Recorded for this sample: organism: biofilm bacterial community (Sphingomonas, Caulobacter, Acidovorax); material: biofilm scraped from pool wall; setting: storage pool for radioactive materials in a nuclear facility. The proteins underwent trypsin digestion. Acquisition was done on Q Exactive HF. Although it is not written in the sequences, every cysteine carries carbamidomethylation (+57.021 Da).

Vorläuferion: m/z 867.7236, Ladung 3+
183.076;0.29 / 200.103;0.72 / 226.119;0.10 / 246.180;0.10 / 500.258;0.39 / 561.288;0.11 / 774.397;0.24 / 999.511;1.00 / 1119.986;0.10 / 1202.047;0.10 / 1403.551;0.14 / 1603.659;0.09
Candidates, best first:
1. AQYSM[Oxidation]QFSHYDEVPQNVADEVK, 90%
Modified residues: oxidation on M5; Formula: C113H165N29O40S; Calculated mass: 2600.1489 Da; Matched intensity: 90%; Bonds covered: 6 of 21; Observed mass: 2600.149 Da; Order taken from the database: A1-Q2, S4-V13, P14-Q15, N16-V17, A18-E20, V21-K22
Peak annotations: y2 at 246.180, y5 at 561.288, y7 at 774.397, y9 at 999.511, y9^2+ at 500.258, y19^2+ at 1119.986, b2 at 200.103, b2-NH3 at 183.076, internal PQ at 226.119